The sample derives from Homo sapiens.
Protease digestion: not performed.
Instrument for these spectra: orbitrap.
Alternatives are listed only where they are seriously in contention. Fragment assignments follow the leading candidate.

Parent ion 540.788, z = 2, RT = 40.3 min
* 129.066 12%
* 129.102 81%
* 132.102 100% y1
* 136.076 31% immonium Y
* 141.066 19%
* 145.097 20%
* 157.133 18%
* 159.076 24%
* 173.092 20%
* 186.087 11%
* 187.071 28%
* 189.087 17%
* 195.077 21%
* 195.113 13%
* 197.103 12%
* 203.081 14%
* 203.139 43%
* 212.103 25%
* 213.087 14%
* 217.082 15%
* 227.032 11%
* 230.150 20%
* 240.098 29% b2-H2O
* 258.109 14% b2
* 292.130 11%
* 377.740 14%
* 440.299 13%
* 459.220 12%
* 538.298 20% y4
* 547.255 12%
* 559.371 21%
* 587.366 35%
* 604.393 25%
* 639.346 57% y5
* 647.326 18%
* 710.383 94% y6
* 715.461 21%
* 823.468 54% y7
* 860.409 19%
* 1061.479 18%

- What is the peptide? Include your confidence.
  * QEIATYRSL [0.99]